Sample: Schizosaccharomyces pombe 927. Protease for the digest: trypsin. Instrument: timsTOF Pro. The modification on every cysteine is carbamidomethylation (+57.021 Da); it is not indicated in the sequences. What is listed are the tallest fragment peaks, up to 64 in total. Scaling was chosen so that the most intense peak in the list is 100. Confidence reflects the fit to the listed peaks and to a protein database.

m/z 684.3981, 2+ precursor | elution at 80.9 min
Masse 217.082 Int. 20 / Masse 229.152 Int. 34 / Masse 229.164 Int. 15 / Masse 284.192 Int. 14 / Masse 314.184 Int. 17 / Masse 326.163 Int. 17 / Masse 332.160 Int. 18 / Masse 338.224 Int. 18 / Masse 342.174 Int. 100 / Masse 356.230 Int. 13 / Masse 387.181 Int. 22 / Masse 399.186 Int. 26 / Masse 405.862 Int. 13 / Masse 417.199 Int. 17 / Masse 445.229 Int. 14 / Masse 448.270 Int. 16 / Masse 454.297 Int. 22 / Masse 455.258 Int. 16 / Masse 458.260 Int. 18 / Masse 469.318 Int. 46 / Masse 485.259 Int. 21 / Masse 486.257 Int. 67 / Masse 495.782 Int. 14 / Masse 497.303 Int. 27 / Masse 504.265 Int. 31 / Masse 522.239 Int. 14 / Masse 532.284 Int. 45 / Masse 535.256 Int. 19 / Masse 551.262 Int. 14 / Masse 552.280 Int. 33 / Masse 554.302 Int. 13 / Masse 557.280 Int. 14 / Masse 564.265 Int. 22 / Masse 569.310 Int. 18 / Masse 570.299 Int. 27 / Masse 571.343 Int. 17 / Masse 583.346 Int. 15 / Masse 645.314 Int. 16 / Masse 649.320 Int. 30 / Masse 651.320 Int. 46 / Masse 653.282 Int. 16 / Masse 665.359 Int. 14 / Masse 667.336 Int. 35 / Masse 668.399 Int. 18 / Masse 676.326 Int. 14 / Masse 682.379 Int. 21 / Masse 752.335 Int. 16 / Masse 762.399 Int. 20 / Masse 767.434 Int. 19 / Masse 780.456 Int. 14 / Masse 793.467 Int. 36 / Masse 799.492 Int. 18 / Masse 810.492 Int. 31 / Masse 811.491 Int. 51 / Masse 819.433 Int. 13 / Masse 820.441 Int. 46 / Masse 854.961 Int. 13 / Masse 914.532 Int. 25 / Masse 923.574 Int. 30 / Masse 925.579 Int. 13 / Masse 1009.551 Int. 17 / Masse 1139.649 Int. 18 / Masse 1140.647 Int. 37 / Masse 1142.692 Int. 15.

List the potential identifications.
LNNLNKLLSEPI - near certain, 99%

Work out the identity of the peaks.
229.15 y2; 314.18 a3; 342.17 b3; 356.23 internal LNK; 445.23 y4; 448.27 y8-H2O 2+; 455.26 b4; 552.28 b5-NH3; 569.31 b5; 793.47 b7-NH3; 799.49 y7; 810.49 b7; 923.57 b8; 1139.65 b10; 1140.65 y10

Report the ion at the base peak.
You are looking at b3 at m/z 342.174, which corresponds to the first 3 residues (LNN), charge 1+.

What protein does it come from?
ATP synthase subunit 5, mitochondrial (atp5, O74479), residues 205 to 216.